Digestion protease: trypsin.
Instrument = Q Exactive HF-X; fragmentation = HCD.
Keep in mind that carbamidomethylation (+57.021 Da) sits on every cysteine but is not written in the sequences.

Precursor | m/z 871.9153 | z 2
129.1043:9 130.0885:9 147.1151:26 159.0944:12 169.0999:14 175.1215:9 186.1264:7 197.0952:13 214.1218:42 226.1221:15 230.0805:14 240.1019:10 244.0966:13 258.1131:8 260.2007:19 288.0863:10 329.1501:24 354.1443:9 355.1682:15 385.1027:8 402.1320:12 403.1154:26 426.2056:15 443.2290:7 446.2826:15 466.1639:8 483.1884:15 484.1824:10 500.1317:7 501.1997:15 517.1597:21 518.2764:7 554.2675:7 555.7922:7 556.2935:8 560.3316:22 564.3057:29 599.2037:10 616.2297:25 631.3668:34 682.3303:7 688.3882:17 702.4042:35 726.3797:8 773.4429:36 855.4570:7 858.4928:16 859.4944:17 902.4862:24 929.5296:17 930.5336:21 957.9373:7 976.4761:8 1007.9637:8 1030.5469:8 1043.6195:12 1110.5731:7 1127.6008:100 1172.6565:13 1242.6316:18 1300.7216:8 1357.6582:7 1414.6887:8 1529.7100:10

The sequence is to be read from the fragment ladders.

Precursor record: m/z 871.9153 | charge 2+ | neutral mass 1741.816 Da.

Beginning at water plus a proton (19.018), read the y ions from the C-terminus:
y1 147.1151: +128.0973 = K
y2 260.2007: +113.0856 = L/I
y3 446.2826: +186.0819 = W
y4 560.3316: +114.0490 = N
y5 631.3668: +71.0352 = A
y6 702.4042: +71.0374 = A
y7 773.4429: +71.0387 = A
y8 902.4862: +129.0433 = E
y9 1030.5469: +128.0607 = Q
y10 1127.6008: +97.0539 = P
y11 1242.6316: +115.0308 = D
y12 1357.6582: +115.0266 = D
y13 1414.6887: +57.0305 = G
y14 1529.7100: +115.0213 = D
From: last y ion; to: whole peptide (MH+); difference: 213.11 = a mass that would fit G + R, or N + V

The b series goes from the N-terminus, and its starting value is a proton (1.007):
b2 214.1218: +213.1145 = a mass that would fit G + R, or N + V
b3 329.1501: +115.0283 = D
b5 501.1997: +172.0496 = a mass that would fit D + G
b6 616.2297: +115.0300 = D

Together the steps give <213.1145>DGDDPQEAAANWLK, with each open stretch written as its mass. Mass does not tell L from I, so L stands for either.

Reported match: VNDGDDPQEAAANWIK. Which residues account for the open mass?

213.1145 = VN (calculated 213.111)
Whole peptide: calculated 1741.791 Da, measured 1741.816.

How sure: 0.99
Identified fragments: 129.10 [y_1-H2O], 130.09 [y_1-NH3], 147.12 [y_1], 159.09 [immonium W], 186.13 [a_2], 197.10 [b_2-NH3], 214.12 [b_2], 226.12 [int(PQ)], 230.08 [int(ND)], 240.10 [int(QE-H2O)], 258.11 [int(QE)], 260.20 [y_2], 288.09 [int(DGD)], 329.15 [b_3], 355.17 [int(PQE)], 402.13 [int(NDGD)], 403.12 [int(DGDD)], 426.21 [int(PQEA)], 443.23 [y_8-NH3++], 446.28 [y_3], 483.19 [b_5-H2O], 501.20 [b_5], 555.79 [y_10-NH3++], 556.29 [y_10-NH3++ iso1], 560.33 [y_4], 564.31 [y_10++], 599.20 [b_6-NH3], 616.23 [b_6], 631.37 [y_5], 702.40 [y_6], 773.44 [y_7], 902.49 [y_8], 1030.55 [y_9], 1110.57 [y_10-NH3], 1127.60 [y_10], 1242.63 [y_11], 1357.66 [y_12], 1414.69 [y_13], 1529.71 [y_14]
Another precursor seems to contribute: TGVNAQEIAGIGITNQR/2 at m/z 871.48, with 175.12 [y_1], 518.28 [y_4], 688.39 [y_6], 858.49 [y_8], 929.53 [y_9]